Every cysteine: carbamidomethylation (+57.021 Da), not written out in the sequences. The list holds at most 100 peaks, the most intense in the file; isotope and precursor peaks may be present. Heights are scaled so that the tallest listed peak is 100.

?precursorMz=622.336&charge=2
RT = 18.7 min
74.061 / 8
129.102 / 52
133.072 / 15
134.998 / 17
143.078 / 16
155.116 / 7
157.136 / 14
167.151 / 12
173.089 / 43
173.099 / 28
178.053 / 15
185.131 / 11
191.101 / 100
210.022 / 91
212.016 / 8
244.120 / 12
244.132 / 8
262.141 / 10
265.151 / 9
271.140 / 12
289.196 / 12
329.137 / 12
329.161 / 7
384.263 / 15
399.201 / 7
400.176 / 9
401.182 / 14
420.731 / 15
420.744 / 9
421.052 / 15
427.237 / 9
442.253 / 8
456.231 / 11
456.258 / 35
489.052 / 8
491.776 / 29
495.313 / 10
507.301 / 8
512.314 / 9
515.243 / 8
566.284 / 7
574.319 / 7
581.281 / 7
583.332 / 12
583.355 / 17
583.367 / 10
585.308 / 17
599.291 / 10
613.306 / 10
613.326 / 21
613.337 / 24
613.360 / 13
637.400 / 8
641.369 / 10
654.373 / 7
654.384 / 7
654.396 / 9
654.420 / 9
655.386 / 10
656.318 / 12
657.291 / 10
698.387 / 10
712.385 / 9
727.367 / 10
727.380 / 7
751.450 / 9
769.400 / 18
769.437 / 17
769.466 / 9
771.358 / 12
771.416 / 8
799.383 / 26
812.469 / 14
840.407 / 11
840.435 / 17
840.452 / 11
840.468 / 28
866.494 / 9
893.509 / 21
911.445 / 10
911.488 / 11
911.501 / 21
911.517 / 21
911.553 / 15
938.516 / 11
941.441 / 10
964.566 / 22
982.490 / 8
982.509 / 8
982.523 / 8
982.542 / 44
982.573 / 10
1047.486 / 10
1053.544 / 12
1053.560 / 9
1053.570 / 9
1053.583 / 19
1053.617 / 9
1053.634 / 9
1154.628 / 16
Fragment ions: 191.101 is y2 +TA, 262.141 is y3 +A, 185.131 is b2 +AL, 384.263 is b4 +KA, 512.314 is b5 +Q, 583.355 is b6 +A, 654.396 is b7 +A, 769.437 is b8 +D, 840.452 is b9 +A, 420.731 is b9²⁺, 911.501 is b10 +A, 456.258 is b10²⁺, 982.523 is b11 +A, 491.776 is b11²⁺, 1053.570 is b12 +A, 1154.628 is b13 +T, 173.089 is y2-H2O, 244.132 is y3-H2O, 157.136 is a2, 812.469 is a9, 613.326 is precursor-H2O²⁺, 271.140 is int. AQA, 74.061 is imm T
Candidate: ALKAQAADAAAATA, probability 0.99
Modified residues: none | Chemical formula: C52H90N16O19 | Calculated monoisotopic mass: 1242.6568 Da | Measured neutral mass: 1242.657 Da | Residues the ladder does not order: A1-L2, K3-A4

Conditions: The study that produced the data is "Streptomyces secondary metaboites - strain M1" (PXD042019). Source organism: Streptomyces globisporus. Experimental condition: strain: M1 (rhizosphere isolate); material: mycelium (intracellular proteins); time: 3 days; extract: tryptic/Lys-C peptides of TCA-precipitated protein. Digestion enzyme: trypsin. Acquisition was done on TripleTOF 5600.